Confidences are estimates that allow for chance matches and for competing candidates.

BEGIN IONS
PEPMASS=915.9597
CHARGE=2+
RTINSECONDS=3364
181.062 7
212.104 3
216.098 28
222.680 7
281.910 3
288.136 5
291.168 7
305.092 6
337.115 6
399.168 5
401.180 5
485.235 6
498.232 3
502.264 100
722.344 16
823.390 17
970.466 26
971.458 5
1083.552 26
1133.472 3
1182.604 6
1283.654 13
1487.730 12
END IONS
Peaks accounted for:
  291.168 y3 +SGK
  502.264 y5 +PN
  722.344 y7 +GY
  823.390 y8 +T
  970.466 y9 +F
  1083.552 y10 +L
  1182.604 y11 +V
  1283.654 y12 +T
  1487.730 y14 +GF
  216.098 b2 +SQ
  401.180 b4 +QG
  485.235 y5-NH3
  212.104 internal PN
Likeliest peptide: SQQGFTVLFTGYPNSGK
Estimated confidence: 99%
Molecular formula: C83H123N21O26 | Monoisotopic mass: 1829.8948 Da | Error: +5.5 ppm | Explained intensity: 84% | Bond coverage: 11 of 16 | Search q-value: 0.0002 | Source protein: Sulfate adenylyltransferase (MET3, A0A8S8ZFK8) | Position in protein: 393-409 | Measured neutral mass: 1829.905 Da | Residues the ladder does not order: S1-Q2, G11-Y12, P13-N14, S15-K17

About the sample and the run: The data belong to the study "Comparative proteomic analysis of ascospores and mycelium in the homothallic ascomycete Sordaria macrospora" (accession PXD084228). Sampled organism(s): Sordaria macrospora. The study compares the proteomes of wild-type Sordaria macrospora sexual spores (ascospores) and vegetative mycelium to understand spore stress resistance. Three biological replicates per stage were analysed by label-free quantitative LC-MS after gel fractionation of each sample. The sample: genotype: wild type; medium: SWG medium. For digestion, trypsin was used. Instrument: Q Exactive HF; fragmentation: HCD.